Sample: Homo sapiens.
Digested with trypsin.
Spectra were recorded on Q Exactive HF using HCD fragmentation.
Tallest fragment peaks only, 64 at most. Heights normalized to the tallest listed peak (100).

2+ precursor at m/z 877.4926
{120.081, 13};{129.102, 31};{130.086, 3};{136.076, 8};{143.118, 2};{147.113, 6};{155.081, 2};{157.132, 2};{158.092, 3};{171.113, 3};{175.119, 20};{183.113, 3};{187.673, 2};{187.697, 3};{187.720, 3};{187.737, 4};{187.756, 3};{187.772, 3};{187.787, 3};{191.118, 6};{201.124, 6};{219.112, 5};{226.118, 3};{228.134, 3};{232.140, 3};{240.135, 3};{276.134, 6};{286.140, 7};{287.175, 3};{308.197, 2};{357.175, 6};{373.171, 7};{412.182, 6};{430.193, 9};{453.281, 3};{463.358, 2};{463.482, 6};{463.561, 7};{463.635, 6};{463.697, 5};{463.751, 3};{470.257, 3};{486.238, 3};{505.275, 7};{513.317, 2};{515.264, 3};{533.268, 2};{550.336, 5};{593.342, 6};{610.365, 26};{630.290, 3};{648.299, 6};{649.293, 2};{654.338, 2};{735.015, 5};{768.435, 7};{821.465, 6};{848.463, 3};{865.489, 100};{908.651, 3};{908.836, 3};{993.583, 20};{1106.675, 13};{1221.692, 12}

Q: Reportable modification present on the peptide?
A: The answer is no.

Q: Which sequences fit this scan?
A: AFGSGIDIKPGTPPIAGR
Posterior probability: 99%

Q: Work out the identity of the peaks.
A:
120.081	imm(F)
143.118	internal-GI-CO
155.081	internal-PG
158.092	y1-NH3
171.113	internal-GI
175.119	y1
191.118	a2
219.112	b2
232.140	y2
276.134	b3
286.140	internal-GID
308.197	internal-PPI
373.171	internal-SGID
505.275	a6
513.317	y5
515.264	b6-H2O
533.268	b6
593.342	y6-NH3
610.365	y6
630.290	b7-H2O
648.299	b7
768.435	y8
848.463	y9-NH3
865.489	y9
993.583	y10
1106.675	y11
1221.692	y12

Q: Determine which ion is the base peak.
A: The peak at m/z 865.489 belongs to y9, i.e. the last 9 residues (PGTPPIAGR), charge 1+.